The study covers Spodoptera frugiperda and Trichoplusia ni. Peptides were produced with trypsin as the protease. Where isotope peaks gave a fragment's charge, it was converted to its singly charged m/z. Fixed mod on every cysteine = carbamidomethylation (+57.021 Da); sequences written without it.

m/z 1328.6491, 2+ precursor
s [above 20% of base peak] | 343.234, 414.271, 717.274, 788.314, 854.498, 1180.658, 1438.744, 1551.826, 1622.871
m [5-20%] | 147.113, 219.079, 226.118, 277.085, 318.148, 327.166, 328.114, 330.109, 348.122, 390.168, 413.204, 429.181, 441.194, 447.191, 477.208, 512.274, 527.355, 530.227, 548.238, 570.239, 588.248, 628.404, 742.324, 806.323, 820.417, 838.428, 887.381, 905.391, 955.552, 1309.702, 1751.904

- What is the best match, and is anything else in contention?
    EESLEM[+15.9949]AVEAIEEPQTPETLAPVK, very strong

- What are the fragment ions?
  147.113 = y1 | 219.079 = internal M[+15.9949]A | 226.118 = internal PQ | 277.085 = internal EM[+15.9949] | 318.148 = internal M[+15.9949]AV | 327.166 = internal PQT | 328.114 = b3-H2O | 330.109 = internal EM[+15.9949]A-H2O | 343.234 = y3 | 348.122 = internal EM[+15.9949]A | 390.168 = internal LEM[+15.9949] | 414.271 = y4 | 441.194 = b4-H2O | 447.191 = internal EM[+15.9949]AV | 512.274 = internal PETLA | 527.355 = y5 | 570.239 = b5-H2O | 588.248 = b5 | 628.404 = y6 | 717.274 = b6-H2O | 742.324 = b7-CH4SO | 788.314 = b7-H2O | 806.323 = b7 | 854.498 = y8 | 887.381 = b8-H2O | 905.391 = b8 | 955.552 = y9 | 1180.658 = y11 | 1309.702 = y12 | 1438.744 = y13 | 1551.826 = y14 | 1622.871 = y15 | 1751.904 = y16

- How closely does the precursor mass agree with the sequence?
  A theoretical m/z of 1328.6491 puts the error at 0.0 ppm.

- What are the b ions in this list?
  b5, b7 and b8.